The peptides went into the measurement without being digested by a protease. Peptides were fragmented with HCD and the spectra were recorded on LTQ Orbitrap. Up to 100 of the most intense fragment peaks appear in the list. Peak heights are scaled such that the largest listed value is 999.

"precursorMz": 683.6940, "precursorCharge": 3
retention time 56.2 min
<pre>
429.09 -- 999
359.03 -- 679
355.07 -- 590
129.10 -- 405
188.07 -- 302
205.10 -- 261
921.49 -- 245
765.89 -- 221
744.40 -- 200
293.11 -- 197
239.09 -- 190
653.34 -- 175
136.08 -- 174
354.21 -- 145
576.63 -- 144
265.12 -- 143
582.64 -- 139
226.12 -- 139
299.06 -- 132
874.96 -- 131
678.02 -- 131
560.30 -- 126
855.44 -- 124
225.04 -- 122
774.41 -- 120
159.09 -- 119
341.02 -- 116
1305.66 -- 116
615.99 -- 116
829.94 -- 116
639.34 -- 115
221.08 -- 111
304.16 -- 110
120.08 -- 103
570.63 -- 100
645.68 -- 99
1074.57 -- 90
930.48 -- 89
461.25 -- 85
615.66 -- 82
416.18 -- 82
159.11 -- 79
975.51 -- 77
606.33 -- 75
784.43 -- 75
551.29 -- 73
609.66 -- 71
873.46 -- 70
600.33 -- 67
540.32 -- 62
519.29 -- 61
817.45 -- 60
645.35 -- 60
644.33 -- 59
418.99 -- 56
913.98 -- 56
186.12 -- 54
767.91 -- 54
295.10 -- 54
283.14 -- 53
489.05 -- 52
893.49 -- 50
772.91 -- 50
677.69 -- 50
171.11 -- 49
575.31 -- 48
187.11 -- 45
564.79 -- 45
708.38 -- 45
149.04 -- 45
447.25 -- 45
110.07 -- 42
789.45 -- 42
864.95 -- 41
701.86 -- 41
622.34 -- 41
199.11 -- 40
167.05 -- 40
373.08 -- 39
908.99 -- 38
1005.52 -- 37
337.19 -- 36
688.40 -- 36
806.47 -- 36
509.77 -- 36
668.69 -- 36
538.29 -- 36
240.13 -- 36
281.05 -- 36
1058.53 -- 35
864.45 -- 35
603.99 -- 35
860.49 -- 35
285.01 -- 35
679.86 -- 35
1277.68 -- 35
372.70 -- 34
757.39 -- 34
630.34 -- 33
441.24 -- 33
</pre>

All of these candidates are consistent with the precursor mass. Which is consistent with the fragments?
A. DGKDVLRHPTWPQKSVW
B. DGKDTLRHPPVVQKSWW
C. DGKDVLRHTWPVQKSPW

The answer is A, DGKDVLRHPTWPQKSVW. Matched b and y ions per candidate: 22 for A, 5 for B and 13 for C.

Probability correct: 99%
Peaks accounted for: 205.10 (y1 +W), 304.16 (y2 +V), 519.29 (y4 +KS), 744.40 (y6 +PQ), 372.70 (y6^2), 930.48 (y7 +W), 564.79 (y9^2 +PT), 767.91 (y12^2 +LRH), 817.45 (y13^2 +V), 874.96 (y14^2 +D), 645.35 (y16^3 +GK), 416.18 (b4), 784.43 (b7 +VLR), 921.49 (b8 +H), 461.25 (b8^2), 509.77 (b9^2 +P), 560.30 (b10^2 +T), 1305.66 (b11 +W), 653.34 (b11^2), 701.86 (b12^2 +P), 765.89 (b13^2 +Q), 829.94 (b14^2 +K), 873.46 (b15^2 +S), 283.14 (b3-H2O), 551.29 (b10-H2O^2), 644.33 (b11-H2O^2), 864.45 (b15-H2O^2), 913.98 (b16-H2O^2), 893.49 (a8), 677.69 (p-H2O^3), 678.02 (p-NH3^3), 354.21 (int(PQK)), 441.24 (int(PQKS)), 110.07 (immonium H), 159.09 (immonium W), 645.68 (y16^3+i), 864.95 (b15-H2O^2+i)